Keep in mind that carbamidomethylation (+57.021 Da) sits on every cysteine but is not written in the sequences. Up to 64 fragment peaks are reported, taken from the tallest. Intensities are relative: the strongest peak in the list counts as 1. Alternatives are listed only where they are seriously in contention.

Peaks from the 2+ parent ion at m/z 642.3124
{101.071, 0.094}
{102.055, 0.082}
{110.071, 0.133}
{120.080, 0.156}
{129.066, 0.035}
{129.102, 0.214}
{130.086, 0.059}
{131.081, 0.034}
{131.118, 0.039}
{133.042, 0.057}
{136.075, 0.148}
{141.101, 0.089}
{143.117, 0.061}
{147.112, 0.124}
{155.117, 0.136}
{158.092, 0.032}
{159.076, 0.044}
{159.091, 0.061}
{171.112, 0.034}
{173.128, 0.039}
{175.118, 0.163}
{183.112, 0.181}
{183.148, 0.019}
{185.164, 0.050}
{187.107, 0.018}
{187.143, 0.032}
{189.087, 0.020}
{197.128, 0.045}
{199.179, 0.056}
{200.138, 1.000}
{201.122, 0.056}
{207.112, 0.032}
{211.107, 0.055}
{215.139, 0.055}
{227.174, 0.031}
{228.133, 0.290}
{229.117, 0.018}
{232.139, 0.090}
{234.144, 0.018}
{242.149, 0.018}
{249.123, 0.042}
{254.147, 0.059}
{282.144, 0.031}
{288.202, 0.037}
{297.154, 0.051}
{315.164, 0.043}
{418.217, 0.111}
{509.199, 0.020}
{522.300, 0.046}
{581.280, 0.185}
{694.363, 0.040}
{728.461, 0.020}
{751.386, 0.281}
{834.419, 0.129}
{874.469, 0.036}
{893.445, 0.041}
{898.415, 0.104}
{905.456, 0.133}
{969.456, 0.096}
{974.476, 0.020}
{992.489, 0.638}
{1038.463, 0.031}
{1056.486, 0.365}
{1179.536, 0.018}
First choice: NISAM[Oxidation]GLYWGR (confident)
PTMs: oxidation on M5 | Chemical formula: C57H86N16O16S | Intensity explained: 69% | Bond coverage: 9 of 10 | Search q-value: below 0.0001 | Protein match: Quinone oxidoreductase-like protein 2 (Cryzl2, Q3UNZ8) | Residues: 281-291 | Protein's organism: Mus musculus | Precursor neutral mass: 1282.610 Da | Stretches of unproven order: N1-I2
Interpreted peaks: a2 at 200.138, y9-CH4SO at 992.489, y9 at 1056.486, b2 at 228.133, y6 at 751.386, y4 at 581.280, int. IS-H2O at 183.112, y1 at 175.118, Imm-Y at 136.075, y8-CH4SO at 905.456, y7-CH4SO at 834.419, y3 at 418.217, y7 at 898.415, y8 at 969.456, y2 at 232.139, int. GL-CO at 143.117, Imm-W at 159.091, int. IS at 201.122, b2-NH3 at 211.107, b3-H2O at 297.154, int. SA at 159.076, b3 at 315.164, y5 at 694.363, int. IS-CO at 173.128, int. GL at 171.112, int. SA-CO at 131.081, y1-NH3 at 158.092

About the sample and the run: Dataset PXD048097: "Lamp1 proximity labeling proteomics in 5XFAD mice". The analysed material came from Mus musculus. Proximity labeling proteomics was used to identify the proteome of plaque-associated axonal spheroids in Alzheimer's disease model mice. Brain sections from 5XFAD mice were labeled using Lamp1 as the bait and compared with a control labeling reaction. Experimental condition: treatment: proximity labeling with Lamp1 bait. Digestion enzyme: trypsin. Spectra from Q Exactive, fragmentation method HCD.